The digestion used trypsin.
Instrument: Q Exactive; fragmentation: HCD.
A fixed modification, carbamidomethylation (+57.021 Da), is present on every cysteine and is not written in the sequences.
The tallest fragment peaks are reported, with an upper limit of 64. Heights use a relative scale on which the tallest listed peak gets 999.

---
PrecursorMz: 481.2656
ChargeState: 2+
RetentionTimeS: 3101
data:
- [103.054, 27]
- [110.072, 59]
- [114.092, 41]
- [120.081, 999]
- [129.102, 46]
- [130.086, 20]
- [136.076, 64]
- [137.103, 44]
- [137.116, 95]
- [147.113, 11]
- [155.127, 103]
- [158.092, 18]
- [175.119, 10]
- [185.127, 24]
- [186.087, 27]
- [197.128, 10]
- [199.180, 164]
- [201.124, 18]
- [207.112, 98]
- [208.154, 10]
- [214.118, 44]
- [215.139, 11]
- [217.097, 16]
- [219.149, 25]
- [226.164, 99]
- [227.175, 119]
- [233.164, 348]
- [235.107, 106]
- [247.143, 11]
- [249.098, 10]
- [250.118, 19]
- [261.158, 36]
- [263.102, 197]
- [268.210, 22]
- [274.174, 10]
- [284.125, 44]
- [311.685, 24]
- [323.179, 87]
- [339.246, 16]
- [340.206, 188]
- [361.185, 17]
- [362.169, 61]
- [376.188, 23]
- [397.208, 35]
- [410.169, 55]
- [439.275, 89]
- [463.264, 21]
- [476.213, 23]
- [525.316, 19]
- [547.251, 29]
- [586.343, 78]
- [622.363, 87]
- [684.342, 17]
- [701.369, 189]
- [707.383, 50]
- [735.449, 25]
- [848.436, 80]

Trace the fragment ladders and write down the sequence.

Precursor at m/z 481.2656 and 2+, hence neutral mass 960.517 Da.

Starting from water plus a proton (19.018), the y series reads from the C-terminus:
y1 155.127: +136.109 = K(+8.01)
y2 226.164: +71.037 = A
y3 340.206: +114.042 = N
y4 439.275: +99.069 = V
y5 586.343: +147.068 = F
y6 701.369: +115.026 = D
y7 848.436: +147.067 = F
End of the y ladder to MH+: 113.09 = L/I

b series | from N-terminus | start H+ (1.007):
b2 261.158: +260.151 = maybe F + L/I; order not shown
b3 376.188: +115.030 = D

The peptide in the match is LFDFVNAK(+8.01), at 960.516 Da by calculation. The steps do not tell L from I, so the letters chosen there are not shown by the ladders.

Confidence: high, 99%
Interpreted peaks: 155.127 [y1], 226.164 [y2], 340.206 [y3], 439.275 [y4], 586.343 [y5], 701.369 [y6], 848.436 [y7], 261.158 [b2], 376.188 [b3], 137.116 [y1-H2O], 208.154 [y2-H2O], 323.179 [y3-NH3], 684.342 [y6-NH3], 233.164 [a2], 158.092 [int(NA-CO)], 186.087 [int(NA)], 214.118 [int(VN)], 219.149 [int(FV-CO)], 235.107 [int(FD-CO)], 247.143 [int(FV)], 263.102 [int(FD)], 361.185 [int(FVN)], 362.169 [int(DFV)], 410.169 [int(FDF)], 476.213 [int(DFVN)], 120.081 [immonium F]